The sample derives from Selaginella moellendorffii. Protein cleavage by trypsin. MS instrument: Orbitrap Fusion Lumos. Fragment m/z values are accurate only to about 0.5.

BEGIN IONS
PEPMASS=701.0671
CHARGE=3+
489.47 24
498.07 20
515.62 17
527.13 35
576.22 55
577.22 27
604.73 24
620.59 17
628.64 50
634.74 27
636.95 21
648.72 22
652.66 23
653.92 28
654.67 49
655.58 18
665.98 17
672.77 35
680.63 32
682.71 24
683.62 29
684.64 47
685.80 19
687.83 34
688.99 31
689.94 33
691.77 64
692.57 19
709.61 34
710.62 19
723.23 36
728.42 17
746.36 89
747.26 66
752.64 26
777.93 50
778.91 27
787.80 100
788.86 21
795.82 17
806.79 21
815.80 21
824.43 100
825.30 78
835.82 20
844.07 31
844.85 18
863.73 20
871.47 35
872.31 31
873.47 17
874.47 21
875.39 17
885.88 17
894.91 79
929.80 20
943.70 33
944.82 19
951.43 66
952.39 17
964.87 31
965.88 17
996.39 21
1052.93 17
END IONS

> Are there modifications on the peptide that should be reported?
Yes, the peptide carries oxidation on M14.

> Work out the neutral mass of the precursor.
The expression (m/z − 1.00728) × 3 evaluates to 2100.179 Da.

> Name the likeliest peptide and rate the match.
1. SLLTIETADKPGLM(ox)IEILK (95%)

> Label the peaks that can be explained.
515.62 y9++; 636.95 y11++; 672.77 y12++; 723.23 y13++; 787.80 y14++; 844.07 y15++; 894.91 y16++; 951.43 y17++

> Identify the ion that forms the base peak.
The peak at m/z 787.80 is y14++: the last 14 residues (ETADKPGLMIEILK), charge 2+.